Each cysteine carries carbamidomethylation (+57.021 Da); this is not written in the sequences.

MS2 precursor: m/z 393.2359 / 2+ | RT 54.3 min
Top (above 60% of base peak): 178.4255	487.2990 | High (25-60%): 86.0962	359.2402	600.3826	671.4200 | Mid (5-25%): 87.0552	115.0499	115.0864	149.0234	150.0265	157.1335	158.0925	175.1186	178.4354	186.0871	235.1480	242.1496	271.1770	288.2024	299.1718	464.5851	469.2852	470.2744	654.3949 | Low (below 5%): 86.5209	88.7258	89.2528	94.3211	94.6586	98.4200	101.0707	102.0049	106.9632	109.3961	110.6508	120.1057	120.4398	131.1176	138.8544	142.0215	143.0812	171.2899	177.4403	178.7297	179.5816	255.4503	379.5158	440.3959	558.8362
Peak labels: 175.1186 is y1 +R; 288.2024 is y2 +L; 359.2402 is y3 +A; 487.2990 is y4 +Q; 600.3826 is y5 +I; 671.4200 is y6 +A; 115.0499 is b1 +(carb)-A; 186.0871 is b2 +A; 299.1718 is b3 +I; 469.2852 is y4-18; 470.2744 is y4-17; 654.3949 is y6-17; 87.0552 is a1; 158.0925 is a2; 271.1770 is a3; 242.1496 is int IQ; 86.0962 is L/I immonium; 101.0707 is Q immonium
Hits:
  (carb)-AAIQALR - about even
  (carb)-AALQAIR - about even
Measured neutral mass: 784.457 Da

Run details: The sample under study is from Homo sapiens. Immunoprecipitated proteins in 2 M urea, reduced with DTT, alkylated with iodoacetamide, digested with LysC then trypsin, C18 desalted. Label-free nanoLC 80 min gradient on Orbitrap Fusion Lumos. Conditions of this sample: material: synovial fluid, immunoprecipitated; clinical group: rheumatoid arthritis. The protease used was trypsin. For these measurements the instrument was Orbitrap Fusion Lumos and fragmentation was done by HCD.